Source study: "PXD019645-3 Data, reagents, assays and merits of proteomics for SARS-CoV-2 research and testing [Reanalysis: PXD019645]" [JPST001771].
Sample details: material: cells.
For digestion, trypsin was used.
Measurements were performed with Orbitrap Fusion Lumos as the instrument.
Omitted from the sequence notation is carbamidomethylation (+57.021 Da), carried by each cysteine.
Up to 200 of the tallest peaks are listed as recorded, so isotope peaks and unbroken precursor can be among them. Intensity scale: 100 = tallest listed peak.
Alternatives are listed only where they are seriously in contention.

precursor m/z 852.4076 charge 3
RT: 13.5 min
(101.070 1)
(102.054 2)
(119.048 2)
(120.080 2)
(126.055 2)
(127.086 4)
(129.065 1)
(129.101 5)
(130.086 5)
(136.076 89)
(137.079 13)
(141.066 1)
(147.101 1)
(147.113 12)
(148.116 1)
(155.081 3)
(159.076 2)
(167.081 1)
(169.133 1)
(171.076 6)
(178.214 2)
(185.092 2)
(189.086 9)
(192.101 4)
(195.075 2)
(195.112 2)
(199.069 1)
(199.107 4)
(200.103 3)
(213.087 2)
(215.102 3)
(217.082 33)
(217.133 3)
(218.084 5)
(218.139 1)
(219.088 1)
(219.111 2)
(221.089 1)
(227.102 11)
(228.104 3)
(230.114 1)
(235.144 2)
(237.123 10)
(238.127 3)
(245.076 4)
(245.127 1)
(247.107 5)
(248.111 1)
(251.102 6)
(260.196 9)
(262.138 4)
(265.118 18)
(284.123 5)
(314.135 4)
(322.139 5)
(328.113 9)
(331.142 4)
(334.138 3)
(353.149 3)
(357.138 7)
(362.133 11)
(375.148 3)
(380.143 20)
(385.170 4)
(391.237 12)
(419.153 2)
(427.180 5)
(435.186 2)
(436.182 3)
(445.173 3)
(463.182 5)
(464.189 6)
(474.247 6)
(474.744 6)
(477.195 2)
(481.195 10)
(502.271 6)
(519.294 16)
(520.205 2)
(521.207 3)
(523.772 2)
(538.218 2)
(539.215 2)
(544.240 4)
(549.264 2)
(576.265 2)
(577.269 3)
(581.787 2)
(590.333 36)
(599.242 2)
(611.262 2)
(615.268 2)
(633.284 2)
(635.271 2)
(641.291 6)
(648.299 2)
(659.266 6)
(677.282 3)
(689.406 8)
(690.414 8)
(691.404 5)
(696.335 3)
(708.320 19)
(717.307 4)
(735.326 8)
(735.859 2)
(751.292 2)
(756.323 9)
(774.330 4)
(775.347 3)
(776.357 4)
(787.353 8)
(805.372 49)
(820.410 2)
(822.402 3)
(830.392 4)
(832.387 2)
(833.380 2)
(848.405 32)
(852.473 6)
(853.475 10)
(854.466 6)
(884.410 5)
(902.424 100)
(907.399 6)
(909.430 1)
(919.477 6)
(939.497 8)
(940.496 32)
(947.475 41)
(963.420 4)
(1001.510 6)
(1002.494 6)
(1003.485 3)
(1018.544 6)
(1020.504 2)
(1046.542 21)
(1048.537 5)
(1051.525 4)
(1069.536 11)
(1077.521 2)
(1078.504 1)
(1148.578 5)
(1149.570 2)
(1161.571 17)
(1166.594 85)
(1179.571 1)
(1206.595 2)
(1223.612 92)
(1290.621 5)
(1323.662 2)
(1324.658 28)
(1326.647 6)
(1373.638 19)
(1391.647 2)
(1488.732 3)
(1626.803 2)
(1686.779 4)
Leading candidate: RPCFSSLVVDETYVPPPFSDDK (high)
Mods: only the fixed ones
Molecular formula: C115H171N27O37S
Error: -1.6 ppm
Measured neutral mass: 2554.201 Da
Fragment matches: immonium E at 102.054; immonium F at 120.080; y1-H2O at 129.101; y1-NH3 at 130.086; immonium Y at 136.076; immonium Y isotope at 137.079; y1 at 147.113; y1 isotope at 148.116; y3 2+ at 189.086; y2 at 262.138; int FSS at 322.139; b8 2+ at 474.247; b8 2+ isotope at 474.744; b9 2+ at 523.772; b4-NH3 at 544.240; y5 at 611.262; int PPPFSD at 641.291; b5 at 648.299; int PPFSDD at 659.266; b12 2+ at 696.335; y6 at 708.320; b6-H2O at 717.307; b6 at 735.326; y7-H2O at 787.353; y7 at 805.372; a7 at 820.410; b7-H2O at 830.392; b7 at 848.405; y8-H2O at 884.410; y8 at 902.424; a8 at 919.477; b8 at 947.475; a9 at 1018.544; b9 at 1046.542; b10 at 1161.571; b11 at 1290.621; b12-H2O at 1373.638; b12 at 1391.647